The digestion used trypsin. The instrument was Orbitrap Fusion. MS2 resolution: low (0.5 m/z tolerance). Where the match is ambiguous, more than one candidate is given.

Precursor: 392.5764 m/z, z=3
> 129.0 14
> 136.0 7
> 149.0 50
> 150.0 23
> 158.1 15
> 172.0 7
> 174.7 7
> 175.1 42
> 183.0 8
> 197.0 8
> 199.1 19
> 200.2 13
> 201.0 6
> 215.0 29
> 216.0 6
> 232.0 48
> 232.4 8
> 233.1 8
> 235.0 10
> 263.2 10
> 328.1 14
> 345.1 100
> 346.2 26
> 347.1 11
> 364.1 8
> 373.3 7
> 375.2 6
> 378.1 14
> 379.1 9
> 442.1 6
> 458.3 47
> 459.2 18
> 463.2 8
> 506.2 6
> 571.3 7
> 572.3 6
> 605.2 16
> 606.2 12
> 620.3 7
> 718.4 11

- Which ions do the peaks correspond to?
  175.1 [y1], 232.0 [y2], 345.1 [y3], 458.3 [y4], 571.3 [y5], 605.2 [b5], 718.4 [b6], 158.1 [y1-NH3], 215.0 [y2-NH3], 328.1 [y3-NH3], 373.3 [b3-H2O], 136.0 [Y immonium], 459.2 [y4 13C]

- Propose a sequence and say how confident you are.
  KVYVDILLGR, 99%

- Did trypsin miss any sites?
  Yes: after K1 (1 in all).

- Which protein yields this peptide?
  Phosphate-binding protein (Tery_3534, Q10YQ2), residues 139 to 148.

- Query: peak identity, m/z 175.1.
  m/z 175.1 is due to y1, that is, the last residue (R), charge 1+.

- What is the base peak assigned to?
  The ion y3 gives the peak at m/z 345.1; it corresponds to the last 3 residues (LGR), charge 1+.